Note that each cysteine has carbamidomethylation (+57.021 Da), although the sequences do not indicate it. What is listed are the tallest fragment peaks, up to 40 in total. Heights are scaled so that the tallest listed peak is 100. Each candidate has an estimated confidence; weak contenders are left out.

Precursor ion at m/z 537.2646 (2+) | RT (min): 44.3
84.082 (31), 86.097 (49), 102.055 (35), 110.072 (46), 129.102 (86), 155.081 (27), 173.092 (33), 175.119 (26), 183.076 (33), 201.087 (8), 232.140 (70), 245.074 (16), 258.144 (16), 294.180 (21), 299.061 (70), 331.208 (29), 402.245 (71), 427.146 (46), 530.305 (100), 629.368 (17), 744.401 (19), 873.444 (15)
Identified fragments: y1 at 175.119, y2 at 232.140, y3 at 331.208, y4 at 402.245, y5 at 530.305, y6 at 629.368, y7 at 744.401, y8 at 873.444, b2 at 201.087, b2-H2O at 183.076, b4-H2O at 427.146, a1 at 102.055, a2 at 173.092, int(ED) at 245.074
Candidate peptides:
1. EAEDVQAVGR	99%
Mods: none
Chemical formula: C43H72N14O18
Monoisotopic mass: 1072.5149 Da
Mass error: -0.2 ppm
Intensity explained: 60%
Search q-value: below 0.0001
Organism: Pseudomonas putida
Order not shown by the fragments: E1-A2

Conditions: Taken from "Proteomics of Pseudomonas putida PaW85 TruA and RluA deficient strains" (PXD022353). Source species: Pseudomonas putida KT2440. The sample: strain: PaW85 (KT2440 isogenic); material: whole cells; genotype: truA deletion; medium: M9 glucose + casamino acids; time: mid-log phase. The proteins had been digested by trypsin. Recorded on LTQ Orbitrap XL.